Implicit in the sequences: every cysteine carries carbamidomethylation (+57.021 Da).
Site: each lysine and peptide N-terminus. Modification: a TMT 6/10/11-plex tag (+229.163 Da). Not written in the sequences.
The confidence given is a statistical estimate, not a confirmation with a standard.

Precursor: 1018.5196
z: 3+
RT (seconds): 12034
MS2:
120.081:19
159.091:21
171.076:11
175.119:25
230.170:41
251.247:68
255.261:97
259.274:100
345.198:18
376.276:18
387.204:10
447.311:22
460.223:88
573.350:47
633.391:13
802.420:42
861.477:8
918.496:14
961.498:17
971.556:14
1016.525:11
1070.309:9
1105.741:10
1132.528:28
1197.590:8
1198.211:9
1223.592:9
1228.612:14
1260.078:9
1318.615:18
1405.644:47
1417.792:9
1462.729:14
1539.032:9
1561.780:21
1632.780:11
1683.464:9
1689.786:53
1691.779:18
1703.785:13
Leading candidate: DDPGKFFVGNLSWNTDNDVLWR [99%]
Precursor mass error: -2.6 ppm
Intensity explained: 47%
Bonds covered: 11 of 21
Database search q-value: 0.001
Residues whose order the peaks leave open: P3-K5, F6-V8, N10-L11, N14-D16, N17-D18, V19-W21
Ion assignments: [(120.081, "F immonium"), (159.091, "W immonium"), (175.119, "y1"), (230.170, "tag ion"), (345.198, "b1"), (387.204, "internal LSW"), (460.223, "b2"), (573.350, "y4"), (802.420, "y6"), (971.556, "b5"), (1132.528, "y9"), (1318.615, "y10"), (1405.644, "y11"), (1632.780, "y13"), (1689.786, "y14")]

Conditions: The specimen is from Mytilus galloprovincialis. Experimental condition: run type: fraction series; material: gills; mixed conditions: control, solvent control (acetone) and TDCPP 10 µg/L at 7 and 28 days; extract: high pH reversed-phase peptide fraction; fraction: fraction 7. Digestion protease: trypsin. The instrument in this experiment was LTQ Orbitrap Elite.